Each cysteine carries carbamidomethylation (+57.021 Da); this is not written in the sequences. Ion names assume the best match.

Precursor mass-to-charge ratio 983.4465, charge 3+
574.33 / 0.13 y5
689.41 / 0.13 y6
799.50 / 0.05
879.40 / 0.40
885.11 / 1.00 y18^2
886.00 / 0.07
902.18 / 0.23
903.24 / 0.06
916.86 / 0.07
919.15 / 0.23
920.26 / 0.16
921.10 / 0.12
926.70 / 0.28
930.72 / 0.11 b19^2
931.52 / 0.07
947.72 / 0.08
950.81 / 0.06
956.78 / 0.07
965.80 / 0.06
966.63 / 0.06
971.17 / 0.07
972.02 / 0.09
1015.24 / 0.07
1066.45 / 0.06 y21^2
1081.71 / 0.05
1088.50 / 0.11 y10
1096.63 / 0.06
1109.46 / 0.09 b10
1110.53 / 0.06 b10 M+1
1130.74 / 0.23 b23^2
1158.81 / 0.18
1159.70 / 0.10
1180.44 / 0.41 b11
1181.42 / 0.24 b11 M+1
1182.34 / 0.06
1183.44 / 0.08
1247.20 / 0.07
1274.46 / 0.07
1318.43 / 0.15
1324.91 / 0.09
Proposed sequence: GFDPGQDTYQAPPADGSGVSVNVDPNSTR (90%)
Modified residues: none; Molecular formula: C124H186N36O48; Theoretical neutral mass: 2947.3220 Da; Backbone bonds with an ion: 6 of 28; Observed mass: 2947.318 Da; Order taken from the database: G1-T8, Y9-Q10, P12-V19, S20-V23, P25-R29

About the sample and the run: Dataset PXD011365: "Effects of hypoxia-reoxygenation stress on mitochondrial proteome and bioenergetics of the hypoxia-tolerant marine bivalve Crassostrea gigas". organism=Magallana gigas. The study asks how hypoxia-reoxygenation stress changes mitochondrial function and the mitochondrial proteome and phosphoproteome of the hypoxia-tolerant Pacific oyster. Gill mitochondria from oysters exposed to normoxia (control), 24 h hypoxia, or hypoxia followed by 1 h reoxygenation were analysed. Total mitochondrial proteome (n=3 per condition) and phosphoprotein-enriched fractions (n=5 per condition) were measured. Recorded for this sample: material: gill mitochondria; extract: phosphoprotein-enriched mitochondrial proteins. Enzyme: trypsin. Low-resolution MS/MS; allow 0.5 m/z on fragment masses.